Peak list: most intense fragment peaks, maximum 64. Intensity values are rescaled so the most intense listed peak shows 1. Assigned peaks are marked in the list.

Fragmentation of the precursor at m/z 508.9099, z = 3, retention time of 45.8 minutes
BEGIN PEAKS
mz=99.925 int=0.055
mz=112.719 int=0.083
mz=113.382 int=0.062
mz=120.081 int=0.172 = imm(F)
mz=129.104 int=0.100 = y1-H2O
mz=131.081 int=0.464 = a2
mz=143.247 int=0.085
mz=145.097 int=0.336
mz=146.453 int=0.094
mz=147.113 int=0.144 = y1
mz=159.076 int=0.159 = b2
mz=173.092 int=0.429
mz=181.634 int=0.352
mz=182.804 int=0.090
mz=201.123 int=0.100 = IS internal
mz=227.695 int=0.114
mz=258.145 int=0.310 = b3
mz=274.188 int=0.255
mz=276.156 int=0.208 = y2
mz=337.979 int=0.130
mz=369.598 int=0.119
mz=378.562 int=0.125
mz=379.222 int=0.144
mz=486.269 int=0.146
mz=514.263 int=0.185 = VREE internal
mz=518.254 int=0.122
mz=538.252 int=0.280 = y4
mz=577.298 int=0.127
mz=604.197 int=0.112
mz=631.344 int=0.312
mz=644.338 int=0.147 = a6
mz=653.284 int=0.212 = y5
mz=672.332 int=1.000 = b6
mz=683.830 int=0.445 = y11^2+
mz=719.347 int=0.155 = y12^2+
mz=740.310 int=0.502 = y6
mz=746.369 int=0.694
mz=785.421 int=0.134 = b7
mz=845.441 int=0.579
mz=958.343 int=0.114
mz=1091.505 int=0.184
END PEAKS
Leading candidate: SAVREEISDFDEK - firm
Molecular formula: C64H101N17O26
Theoretical neutral mass: 1523.7104 Da
Precursor error: -1.6 ppm
Share of listed intensity explained: 49%
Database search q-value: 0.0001
Organism: Arabidopsis thaliana
Cleavage: one end was not made by the enzyme
Order not fixed by the main ion series: R4-E6, F10-D11

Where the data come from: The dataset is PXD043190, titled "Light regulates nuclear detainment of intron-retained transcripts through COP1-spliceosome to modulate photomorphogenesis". The sample material stems from Arabidopsis thaliana. The sample: genotype: DCS1 overexpression (YFP tag); treatment: immunoprecipitation bait DCS1 (YFP tag). Protein cleavage by trypsin. Instrument = Orbitrap Fusion; fragmentation = HCD.